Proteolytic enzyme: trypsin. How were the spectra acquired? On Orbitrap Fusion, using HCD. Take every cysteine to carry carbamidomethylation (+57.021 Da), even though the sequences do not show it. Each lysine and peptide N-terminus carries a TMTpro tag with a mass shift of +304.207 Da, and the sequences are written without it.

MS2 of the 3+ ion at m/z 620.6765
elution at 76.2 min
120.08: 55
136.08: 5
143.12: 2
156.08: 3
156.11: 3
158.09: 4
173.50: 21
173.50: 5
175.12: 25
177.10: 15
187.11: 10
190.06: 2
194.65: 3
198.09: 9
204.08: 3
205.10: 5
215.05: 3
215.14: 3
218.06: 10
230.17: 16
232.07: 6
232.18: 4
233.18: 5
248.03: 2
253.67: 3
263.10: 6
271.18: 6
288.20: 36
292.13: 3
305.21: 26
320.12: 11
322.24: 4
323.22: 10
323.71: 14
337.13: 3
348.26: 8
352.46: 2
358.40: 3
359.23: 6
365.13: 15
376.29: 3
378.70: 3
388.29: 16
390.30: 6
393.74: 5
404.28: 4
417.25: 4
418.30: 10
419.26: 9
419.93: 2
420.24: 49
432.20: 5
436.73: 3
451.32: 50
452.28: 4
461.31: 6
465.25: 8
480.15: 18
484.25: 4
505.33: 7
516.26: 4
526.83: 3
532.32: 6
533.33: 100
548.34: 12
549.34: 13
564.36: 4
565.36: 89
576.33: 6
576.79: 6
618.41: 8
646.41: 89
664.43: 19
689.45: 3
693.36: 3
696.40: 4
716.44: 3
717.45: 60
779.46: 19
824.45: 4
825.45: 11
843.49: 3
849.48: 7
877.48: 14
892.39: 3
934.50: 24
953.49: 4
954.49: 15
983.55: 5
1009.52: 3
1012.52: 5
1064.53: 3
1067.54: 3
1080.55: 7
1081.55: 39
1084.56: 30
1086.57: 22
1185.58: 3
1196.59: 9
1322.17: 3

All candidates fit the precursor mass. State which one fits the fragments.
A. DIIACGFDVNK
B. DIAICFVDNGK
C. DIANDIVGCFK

DIIACGFDVNK, listed as A.

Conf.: secure
Peaks accounted for:
- y1, 451.32
- y2, 565.36
- y3, 664.43
- y4, 779.46
- y6, 983.55
- b1, 420.24
- b2, 533.33
- b3, 646.41
- b4, 717.45
- b5, 877.48
- b6, 934.50
- b8, 1196.59
- y2-NH3, 548.34
- a2, 505.33
- a3, 618.41
- a4, 689.45
- a5, 849.48
- internal GF-CO, 177.10
- internal CG-CO, 190.06
- internal AC-CO, 204.08
- internal GF, 205.10
- internal CG, 218.06
- internal AC, 232.07
- internal FD, 263.10
- internal GFD, 320.12
- internal CGF, 365.13
- internal CGFD, 480.15
- immonium F, 120.08
- whole tag, 305.21